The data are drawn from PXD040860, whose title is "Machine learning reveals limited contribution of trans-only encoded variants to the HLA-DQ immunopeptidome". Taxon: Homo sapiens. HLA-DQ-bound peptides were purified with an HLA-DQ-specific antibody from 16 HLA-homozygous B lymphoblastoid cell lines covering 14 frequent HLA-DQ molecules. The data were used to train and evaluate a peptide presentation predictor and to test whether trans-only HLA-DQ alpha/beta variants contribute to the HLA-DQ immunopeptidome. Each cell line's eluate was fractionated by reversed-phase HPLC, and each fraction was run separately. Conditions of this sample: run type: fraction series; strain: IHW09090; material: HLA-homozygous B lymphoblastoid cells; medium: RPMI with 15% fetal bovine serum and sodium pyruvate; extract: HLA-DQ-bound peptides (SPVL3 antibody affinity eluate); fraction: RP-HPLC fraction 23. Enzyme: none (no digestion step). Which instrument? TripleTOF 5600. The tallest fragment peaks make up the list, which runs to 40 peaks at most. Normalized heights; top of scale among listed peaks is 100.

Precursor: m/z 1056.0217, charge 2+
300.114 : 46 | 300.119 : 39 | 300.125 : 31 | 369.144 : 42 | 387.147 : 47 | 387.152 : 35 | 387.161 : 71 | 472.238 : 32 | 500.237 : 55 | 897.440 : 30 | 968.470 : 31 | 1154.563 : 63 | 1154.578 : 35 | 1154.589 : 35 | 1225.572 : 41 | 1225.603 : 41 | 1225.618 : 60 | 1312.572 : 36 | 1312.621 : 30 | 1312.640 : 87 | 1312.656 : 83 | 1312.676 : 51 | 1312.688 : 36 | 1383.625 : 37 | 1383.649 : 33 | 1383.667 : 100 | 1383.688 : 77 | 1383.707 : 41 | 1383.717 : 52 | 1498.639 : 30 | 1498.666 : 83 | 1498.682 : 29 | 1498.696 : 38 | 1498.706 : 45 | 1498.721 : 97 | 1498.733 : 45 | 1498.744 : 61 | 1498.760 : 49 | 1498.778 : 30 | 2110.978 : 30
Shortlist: {"SPSDLLDASAVSATSRYIEE": "90%"}
Calculated monoisotopic mass: 2110.0066 Da
Mass error: +10.5 ppm
Share of listed intensity explained: 31%
Bond coverage: 9 of 19
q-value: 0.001
Protein match: Syntaxin-10 (STX10, O60499)
Residues: 132-151
Species: Homo sapiens
Residues whose order the peaks leave open: S1-D4, V11-S12, T14-E20
Peak labels: 1383.667: y13, 1312.640: y12, 1154.563: y10, 500.237: b5, 1498.706: y14, 369.144: b4-H2O, 1225.603: y11, 300.119: PSD internal, 387.152: b4, 472.238: a5, 968.470: y8, 897.440: y7